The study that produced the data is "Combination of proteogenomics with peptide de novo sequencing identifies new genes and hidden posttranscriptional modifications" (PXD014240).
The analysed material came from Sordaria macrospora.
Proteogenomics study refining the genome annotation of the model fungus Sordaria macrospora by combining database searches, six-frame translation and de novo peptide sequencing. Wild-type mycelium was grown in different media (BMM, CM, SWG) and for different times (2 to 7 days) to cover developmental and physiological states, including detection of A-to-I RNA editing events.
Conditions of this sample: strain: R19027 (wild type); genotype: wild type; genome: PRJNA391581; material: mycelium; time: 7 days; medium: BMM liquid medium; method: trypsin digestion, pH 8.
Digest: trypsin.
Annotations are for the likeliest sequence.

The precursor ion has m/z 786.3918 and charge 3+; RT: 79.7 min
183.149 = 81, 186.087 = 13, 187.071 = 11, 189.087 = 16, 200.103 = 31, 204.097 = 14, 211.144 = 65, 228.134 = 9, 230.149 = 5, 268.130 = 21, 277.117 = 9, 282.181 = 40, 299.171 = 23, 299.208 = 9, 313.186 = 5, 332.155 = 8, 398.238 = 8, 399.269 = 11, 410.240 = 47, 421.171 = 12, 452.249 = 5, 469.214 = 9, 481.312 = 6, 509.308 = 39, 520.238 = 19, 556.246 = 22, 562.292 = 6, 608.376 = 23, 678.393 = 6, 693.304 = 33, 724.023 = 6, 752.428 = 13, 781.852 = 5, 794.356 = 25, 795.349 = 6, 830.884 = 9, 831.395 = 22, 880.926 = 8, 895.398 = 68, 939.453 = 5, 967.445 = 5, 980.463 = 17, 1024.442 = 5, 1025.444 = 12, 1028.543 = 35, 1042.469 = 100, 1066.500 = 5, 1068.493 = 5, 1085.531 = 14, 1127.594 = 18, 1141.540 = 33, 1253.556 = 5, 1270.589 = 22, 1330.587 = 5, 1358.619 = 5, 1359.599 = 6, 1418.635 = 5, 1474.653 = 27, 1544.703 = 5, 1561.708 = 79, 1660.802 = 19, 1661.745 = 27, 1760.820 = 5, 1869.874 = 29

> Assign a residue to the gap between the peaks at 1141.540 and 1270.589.
Gap 129.049: glutamate (E), residue mass 129.043.

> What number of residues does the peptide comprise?
Number of residues: 23.

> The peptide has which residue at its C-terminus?
Glycine (G).

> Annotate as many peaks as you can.
ion	m/z
y2+	204.10
y4+	332.16
y5+	469.21
y6+	556.25
y7+	693.30
y8+	794.36
y9+	895.40
y10+	1042.47
y11+	1141.54
y12+	1270.59
y14+	1474.65
y15+	1561.71
y16++	830.88
b2+	189.09
y2-H2O+	186.09
y2-NH3+	187.07
y10-H2O+	1024.44
y10-NH3+	1025.44
y12-NH3+	1253.56
y18-H2O+	1869.87
b3-H2O+	268.13
b5-H2O+	452.25
internal PL-CO	183.15
internal AQ	200.10
internal PL	211.14
internal QV	228.13
internal FE	277.12
internal PLA	282.18
internal AQV	299.17
internal LAQ	313.19
internal AQVV	398.24
internal PLAQ	410.24
internal SGFE	421.17
internal PLAQV	509.31
internal PLAQVV	608.38

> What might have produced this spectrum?
STPLAQVVSGFEVFTTHSHGAQG
Est. probability: 0.99

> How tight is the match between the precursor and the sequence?
The calculated value is m/z 786.3889, and the resulting error is +3.7 ppm.

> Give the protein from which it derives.
Ribosome maturation protein SDO1/SBDS N-terminal domain-containing protein (SMACR_04847, A5AC82), residues 37 to 59.

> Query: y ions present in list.
y2, y4, y5, y6, y7, y8, y9, y10, y11, y12, y14, y15 and y16.